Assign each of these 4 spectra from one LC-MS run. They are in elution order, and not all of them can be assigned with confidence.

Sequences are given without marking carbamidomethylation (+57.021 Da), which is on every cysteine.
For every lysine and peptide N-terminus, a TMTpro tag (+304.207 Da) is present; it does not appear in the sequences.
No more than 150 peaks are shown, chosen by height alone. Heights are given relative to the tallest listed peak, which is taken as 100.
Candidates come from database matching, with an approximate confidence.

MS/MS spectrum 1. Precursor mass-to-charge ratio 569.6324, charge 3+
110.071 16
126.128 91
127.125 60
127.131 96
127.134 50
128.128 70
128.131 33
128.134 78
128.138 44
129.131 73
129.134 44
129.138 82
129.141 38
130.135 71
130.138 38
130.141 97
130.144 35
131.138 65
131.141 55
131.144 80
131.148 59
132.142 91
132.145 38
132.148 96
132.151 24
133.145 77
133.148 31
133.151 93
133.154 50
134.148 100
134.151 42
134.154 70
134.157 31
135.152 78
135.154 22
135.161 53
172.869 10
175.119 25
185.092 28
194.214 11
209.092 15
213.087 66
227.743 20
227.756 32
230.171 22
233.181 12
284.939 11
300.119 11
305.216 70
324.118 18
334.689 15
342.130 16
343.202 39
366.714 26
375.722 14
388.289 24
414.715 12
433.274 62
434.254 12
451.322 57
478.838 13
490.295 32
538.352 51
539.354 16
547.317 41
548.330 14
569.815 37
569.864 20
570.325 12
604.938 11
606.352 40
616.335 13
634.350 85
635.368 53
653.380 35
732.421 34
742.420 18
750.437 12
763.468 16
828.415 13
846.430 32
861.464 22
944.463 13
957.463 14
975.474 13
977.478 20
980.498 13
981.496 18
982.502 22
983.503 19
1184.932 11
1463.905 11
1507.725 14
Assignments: none made
Suggested sequence: none found

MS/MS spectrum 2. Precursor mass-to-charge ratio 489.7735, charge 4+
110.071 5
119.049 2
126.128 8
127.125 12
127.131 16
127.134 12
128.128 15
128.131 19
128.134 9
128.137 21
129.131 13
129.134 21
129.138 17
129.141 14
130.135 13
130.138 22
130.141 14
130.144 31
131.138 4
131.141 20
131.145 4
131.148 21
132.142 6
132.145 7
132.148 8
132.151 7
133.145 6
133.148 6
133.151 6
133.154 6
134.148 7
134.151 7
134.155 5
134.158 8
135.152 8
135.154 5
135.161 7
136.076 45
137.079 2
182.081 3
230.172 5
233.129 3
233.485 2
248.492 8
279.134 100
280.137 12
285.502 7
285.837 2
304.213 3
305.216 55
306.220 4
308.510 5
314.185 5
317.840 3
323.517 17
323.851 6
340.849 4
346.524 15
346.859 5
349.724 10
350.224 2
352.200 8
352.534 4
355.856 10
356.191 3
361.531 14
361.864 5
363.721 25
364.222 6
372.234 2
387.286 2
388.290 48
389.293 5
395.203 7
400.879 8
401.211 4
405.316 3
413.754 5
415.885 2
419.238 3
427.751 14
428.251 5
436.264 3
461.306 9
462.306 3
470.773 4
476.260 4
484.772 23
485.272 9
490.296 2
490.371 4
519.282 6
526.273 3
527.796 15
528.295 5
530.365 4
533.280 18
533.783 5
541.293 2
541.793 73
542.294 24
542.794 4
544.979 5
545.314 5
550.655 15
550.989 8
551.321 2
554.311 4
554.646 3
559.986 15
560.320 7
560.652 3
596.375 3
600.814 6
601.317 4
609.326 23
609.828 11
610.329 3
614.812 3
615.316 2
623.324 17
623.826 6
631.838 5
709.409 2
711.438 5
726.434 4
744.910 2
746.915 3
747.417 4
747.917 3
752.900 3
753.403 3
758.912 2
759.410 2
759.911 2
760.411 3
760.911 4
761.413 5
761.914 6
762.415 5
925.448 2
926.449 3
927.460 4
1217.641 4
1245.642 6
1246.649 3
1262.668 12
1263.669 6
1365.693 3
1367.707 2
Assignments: y1 (182.081), y2 (279.134), y3 (711.438), y8 (1367.707), b4 (726.434), b4++ (363.721), b5++ (427.751), b5+++ (285.502), b6++ (484.772), b6+++ (323.517), b7++ (541.793), b7+++ (361.531), b8 (1245.642), b8++ (623.324), b8+++ (415.885), b9+++ (559.986), b4-NH3 (709.409), b5-NH3++ (419.238), b6-NH3++ (476.260), b7-NH3++ (533.280), b8-NH3++ (614.812), a8 (1217.641), int KP (530.365), int YK (596.375), H immonium (110.071), Y immonium (136.076), tag ion (305.216), tag reporter (126.128), tag reporter (127.125), tag reporter (127.131), tag reporter (127.134), tag reporter (128.128), tag reporter (128.131), tag reporter (128.134), tag reporter (128.137), tag reporter (129.131), tag reporter (129.134), tag reporter (129.138), tag reporter (129.141), tag reporter (130.135), tag reporter (130.138), tag reporter (130.141), tag reporter (130.144), tag reporter (131.138), tag reporter (131.141), tag reporter (131.145), tag reporter (131.148), tag reporter (132.142), tag reporter (132.145), tag reporter (132.148), tag reporter (132.151), tag reporter (133.145), tag reporter (133.148), tag reporter (133.151), tag reporter (133.154), tag reporter (134.148), tag reporter (134.151), tag reporter (134.155), tag reporter (134.158), tag reporter (135.152), tag reporter (135.154), tag reporter (135.161), Y immonium M+1 (137.079), y2 M+1 (280.137), b5+++ M+1 (285.837), tag ion M+1 (306.220), b6+++ M+1 (323.851), b7+++ M+1 (361.864), b4++ M+1 (364.222), b5++ M+1 (428.251), b6++ M+1 (485.272), b7-NH3++ M+1 (533.783), b7++ M+1 (542.294), b7++ M+2 (542.794), b9+++ M+1 (560.320), b9+++ M+2 (560.652), b8-NH3++ M+1 (615.316), b8++ M+1 (623.826), b8 M+1 (1246.649)
Suggested sequence: R[+14.0157]GGHQNNYKPY [highly likely]
Formula: C75[13C]14H136N22[15N]4O23
Calculated monoisotopic mass: 1955.0623 Da
From protein: Heterogeneous nuclear ribonucleoprotein A/B (HNRNPAB, Q99729)
Residues the ladder does not order: R1-G3

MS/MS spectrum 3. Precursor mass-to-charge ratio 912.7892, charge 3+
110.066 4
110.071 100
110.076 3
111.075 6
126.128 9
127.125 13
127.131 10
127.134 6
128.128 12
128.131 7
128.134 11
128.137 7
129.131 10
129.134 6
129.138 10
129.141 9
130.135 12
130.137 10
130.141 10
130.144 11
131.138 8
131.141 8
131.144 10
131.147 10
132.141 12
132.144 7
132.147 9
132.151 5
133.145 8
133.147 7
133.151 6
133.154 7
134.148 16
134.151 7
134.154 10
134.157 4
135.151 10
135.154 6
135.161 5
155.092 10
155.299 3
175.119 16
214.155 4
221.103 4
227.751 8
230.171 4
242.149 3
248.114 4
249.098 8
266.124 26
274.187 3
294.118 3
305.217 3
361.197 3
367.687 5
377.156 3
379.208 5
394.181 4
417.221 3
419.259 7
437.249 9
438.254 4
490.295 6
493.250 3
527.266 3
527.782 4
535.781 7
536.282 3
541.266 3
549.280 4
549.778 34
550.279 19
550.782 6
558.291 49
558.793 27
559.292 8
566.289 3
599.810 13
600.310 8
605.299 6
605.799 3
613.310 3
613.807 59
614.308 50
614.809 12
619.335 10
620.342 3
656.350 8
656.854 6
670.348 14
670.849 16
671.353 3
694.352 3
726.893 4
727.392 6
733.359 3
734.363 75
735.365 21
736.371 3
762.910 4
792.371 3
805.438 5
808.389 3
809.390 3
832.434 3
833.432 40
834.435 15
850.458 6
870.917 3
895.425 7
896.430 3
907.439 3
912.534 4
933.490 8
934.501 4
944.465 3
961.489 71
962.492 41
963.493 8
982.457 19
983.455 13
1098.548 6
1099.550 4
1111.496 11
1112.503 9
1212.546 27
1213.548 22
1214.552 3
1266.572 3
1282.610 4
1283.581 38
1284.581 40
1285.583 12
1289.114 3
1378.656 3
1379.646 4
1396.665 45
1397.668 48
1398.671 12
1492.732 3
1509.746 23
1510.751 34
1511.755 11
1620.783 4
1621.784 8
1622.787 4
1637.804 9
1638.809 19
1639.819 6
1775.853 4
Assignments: y1 (175.119), y2 (274.187), y3 (437.249), y4 (566.289), y5 (694.352), y6 (808.389), y7 (895.425), y8 (982.457), y9 (1111.496), y10 (1212.546), y11 (1283.581), y12 (1396.665), y13 (1509.746), y14 (1637.804), b1 (419.259), b2 (490.295), b3 (619.335), b4 (734.363), b5 (833.432), b6 (961.489), b7 (1098.548), b7++ (549.778), b8++ (613.807), b9++ (670.348), b10++ (726.893), y12-H2O (1378.656), y12-NH3 (1379.646), y13-NH3 (1492.732), y14-NH3 (1620.783), b6-NH3 (944.465), b7-NH3++ (541.266), b8-NH3++ (605.299), a5 (805.438), a6 (933.490), int QI-CO (214.155), int QI (242.149), int QH (266.124), int HQI (379.208), int QHQ (394.181), int VQHQ (493.250), H immonium (110.071), tag reporter (126.128), tag reporter (127.125), tag reporter (127.131), tag reporter (127.134), tag reporter (128.128), tag reporter (128.131), tag reporter (128.134), tag reporter (128.137), tag reporter (129.131), tag reporter (129.134), tag reporter (129.138), tag reporter (129.141), tag reporter (130.135), tag reporter (130.137), tag reporter (130.141), tag reporter (130.144), tag reporter (131.138), tag reporter (131.141), tag reporter (131.144), tag reporter (131.147), tag reporter (132.141), tag reporter (132.144), tag reporter (132.147), tag reporter (132.151), tag reporter (133.145), tag reporter (133.147), tag reporter (133.151), tag reporter (133.154), tag reporter (134.148), tag reporter (134.151), tag reporter (134.154), tag reporter (134.157), tag reporter (135.151), tag reporter (135.154), tag reporter (135.161), H immonium M+1 (111.075), y3 M+1 (438.254), b7++ M+1 (550.279), b7++ M+2 (550.782), b8-NH3++ M+1 (605.799), b8++ M+1 (614.308), b8++ M+2 (614.809), b3 M+1 (620.342), b9++ M+1 (670.849), b9++ M+2 (671.353), b10++ M+1 (727.392), b4 M+1 (735.365), b4 M+2 (736.371), y6 M+1 (809.390), b5 M+1 (834.435), y7 M+1 (896.430), a6 M+1 (934.501), b6 M+1 (962.492), b6 M+2 (963.493), y8 M+1 (983.455), b7 M+1 (1099.550), y9 M+1 (1112.503), y10 M+1 (1213.548), y10 M+2 (1214.552), y11 M+1 (1284.581), y11 M+2 (1285.583), y12 M+1 (1397.668), y12 M+2 (1398.671), y13 M+1 (1510.751), y13 M+2 (1511.755), y14-NH3 M+1 (1621.784), y14-NH3 M+2 (1622.787), y14 M+1 (1638.809), y14 M+2 (1639.819)
Suggested sequence: NAEDVQHQILATESSNQEYVR with an M+1 precursor [highly likely]
Formula: C109[13C]7H184N32[15N]2O42
Calculated monoisotopic mass: 2734.3483 Da
From protein: Hyaluronan mediated motility receptor (HMMR, O75330)
Residues the ladder does not order: none

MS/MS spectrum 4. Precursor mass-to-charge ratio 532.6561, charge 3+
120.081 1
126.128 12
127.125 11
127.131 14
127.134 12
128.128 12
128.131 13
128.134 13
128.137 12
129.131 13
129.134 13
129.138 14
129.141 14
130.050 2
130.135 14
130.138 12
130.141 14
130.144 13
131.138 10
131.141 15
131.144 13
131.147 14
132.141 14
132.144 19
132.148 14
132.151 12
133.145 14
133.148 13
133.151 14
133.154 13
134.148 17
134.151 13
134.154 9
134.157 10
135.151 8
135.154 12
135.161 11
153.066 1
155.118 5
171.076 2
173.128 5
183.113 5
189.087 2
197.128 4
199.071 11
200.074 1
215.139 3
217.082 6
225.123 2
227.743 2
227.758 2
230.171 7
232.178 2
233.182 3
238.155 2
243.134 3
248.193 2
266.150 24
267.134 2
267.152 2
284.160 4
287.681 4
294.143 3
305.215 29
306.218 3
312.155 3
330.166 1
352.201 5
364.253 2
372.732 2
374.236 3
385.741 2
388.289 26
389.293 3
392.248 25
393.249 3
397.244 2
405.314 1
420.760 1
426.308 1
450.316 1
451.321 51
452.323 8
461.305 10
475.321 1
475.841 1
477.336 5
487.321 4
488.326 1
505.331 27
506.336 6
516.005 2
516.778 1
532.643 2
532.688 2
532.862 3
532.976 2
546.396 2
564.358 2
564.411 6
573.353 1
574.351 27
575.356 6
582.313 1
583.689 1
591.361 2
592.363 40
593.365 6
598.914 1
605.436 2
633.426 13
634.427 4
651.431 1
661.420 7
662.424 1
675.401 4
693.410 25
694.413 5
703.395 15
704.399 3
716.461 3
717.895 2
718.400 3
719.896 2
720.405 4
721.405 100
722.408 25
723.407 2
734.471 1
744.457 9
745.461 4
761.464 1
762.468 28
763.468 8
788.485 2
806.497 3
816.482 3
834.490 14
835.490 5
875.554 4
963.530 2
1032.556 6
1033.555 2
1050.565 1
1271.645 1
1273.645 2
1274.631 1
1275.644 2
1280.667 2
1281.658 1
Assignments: none made
Suggested sequence: unidentified

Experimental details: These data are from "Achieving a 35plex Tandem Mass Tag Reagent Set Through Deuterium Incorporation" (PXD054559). The sample was obtained from Homo sapiens. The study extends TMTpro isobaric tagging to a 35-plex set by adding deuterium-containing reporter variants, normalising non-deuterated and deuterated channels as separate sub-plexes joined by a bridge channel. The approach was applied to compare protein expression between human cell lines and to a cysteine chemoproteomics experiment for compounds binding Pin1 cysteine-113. The sample: material: cells. Proteins were subjected to digestion with trypsin. Fragmentation used: HCD.